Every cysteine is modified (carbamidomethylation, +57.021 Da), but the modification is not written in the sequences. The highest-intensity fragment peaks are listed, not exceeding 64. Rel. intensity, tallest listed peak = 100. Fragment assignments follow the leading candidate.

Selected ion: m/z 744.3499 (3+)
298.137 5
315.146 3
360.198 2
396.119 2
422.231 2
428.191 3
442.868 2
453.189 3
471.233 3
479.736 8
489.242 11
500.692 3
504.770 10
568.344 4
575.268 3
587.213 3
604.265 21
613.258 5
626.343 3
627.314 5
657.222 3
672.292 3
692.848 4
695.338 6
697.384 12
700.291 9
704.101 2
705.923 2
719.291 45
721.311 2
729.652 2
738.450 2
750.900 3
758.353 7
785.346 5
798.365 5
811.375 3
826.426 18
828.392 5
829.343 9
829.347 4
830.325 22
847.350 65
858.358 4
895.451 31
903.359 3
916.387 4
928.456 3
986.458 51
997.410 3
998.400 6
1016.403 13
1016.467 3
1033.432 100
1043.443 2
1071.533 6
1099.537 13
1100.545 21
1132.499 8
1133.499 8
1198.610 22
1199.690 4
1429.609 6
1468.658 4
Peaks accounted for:
360.198	y3 +NAR
489.242	y4 +E
604.265	y5 +D
719.291	y6 +D
847.350	y7 +Q
1033.432	y8 +W
1132.499	y9 +V
916.387	y15²⁺
568.344	b6
697.384	b7 +E
826.426	b8 +E
986.458	b9 +C
1099.537	b10 +L
1198.610	b11 +V
692.848	b12²⁺ +W
471.233	y4-H2O
829.343	y7-H2O
830.325	y7-NH3
1016.403	y8-NH3
298.137	int PAE
315.146	int WQ
587.213	int PAEEC
700.291	int PAEECL
1133.499	y9+i
Possible identities: {"SLAKPAEECLVWQDDENAR": 0.99}
Molecular formula: C94H147N27O34S | Monoisotopic mass: 2230.0324 Da | Error: -2.0 ppm | Precursor neutral mass: 2230.028 Da | Order not shown by the fragments: S1-K4, P5-A6, N17-R19

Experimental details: Protein digestion was performed with trypsin. Data were collected on timsTOF Pro.